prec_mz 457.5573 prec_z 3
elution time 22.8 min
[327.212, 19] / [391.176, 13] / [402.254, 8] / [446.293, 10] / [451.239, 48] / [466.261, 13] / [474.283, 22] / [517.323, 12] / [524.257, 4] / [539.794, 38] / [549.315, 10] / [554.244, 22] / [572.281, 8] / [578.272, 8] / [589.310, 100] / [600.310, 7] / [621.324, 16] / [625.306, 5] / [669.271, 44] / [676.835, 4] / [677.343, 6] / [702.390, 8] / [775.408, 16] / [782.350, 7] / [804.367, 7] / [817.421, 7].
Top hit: RIGFDLDYDEK
How sure: 99%
Intensity explained: 55%; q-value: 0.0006; Observed mass: 1369.650 Da
Peak labels: b3 (327.212), y3 (391.176), b4 (474.283), y4 (554.244), b5-NH3 (572.281), b5 (589.310), y5 (669.271), b6 (702.390), y6 (782.350), b7 (817.421)

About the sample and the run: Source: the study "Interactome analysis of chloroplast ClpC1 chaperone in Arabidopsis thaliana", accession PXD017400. Sample: Arabidopsis thaliana. Experimental condition: material: rosette leaf, StrepTactin affinity eluate. The protease used was trypsin. Acquisition was done on Q Exactive.